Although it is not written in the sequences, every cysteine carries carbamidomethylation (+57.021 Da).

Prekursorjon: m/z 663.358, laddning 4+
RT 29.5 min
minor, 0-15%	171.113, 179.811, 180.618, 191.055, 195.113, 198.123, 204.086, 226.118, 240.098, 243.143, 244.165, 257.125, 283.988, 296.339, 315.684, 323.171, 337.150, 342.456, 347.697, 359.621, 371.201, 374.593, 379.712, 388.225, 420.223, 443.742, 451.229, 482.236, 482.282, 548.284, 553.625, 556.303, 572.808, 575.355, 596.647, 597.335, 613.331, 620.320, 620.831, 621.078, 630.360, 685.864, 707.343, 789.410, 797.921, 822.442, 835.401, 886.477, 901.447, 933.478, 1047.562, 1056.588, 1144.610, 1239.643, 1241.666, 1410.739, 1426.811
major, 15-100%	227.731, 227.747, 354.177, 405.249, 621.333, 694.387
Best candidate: GLPPPLPQQQPQQPPPQQPPQQPK [90%]
Calculated mass: 2649.4027 Da; Intensity explained: 48%; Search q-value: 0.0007; Observed mass: 2649.403 Da
Peaks accounted for: 171.113 b2 | 244.165 y2 | 323.171 internal QPP | 347.697 y6++ | 354.177 internal PQQ | 405.249 internal LPPP | 420.223 internal QPPP | 451.229 internal PQQP | 482.236 internal PQQQ | 548.284 internal PQQPP | 572.808 y10++ | 575.355 b6 | 597.335 y5 | 620.831 y22++++ | 621.078 y22++++ iso1 | 621.333 y11++ | 630.360 internal PPPLPQ | 694.387 y6 | 707.343 internal PQQQPQ | 789.410 y14-NH3++ | 797.921 y14++ | 822.442 y7 | 933.478 y8-NH3 | 1047.562 y9 | 1056.588 b10 | 1144.610 y10 | 1241.666 y11

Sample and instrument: The protease here was trypsin. The peptide ions were fragmented by HCD.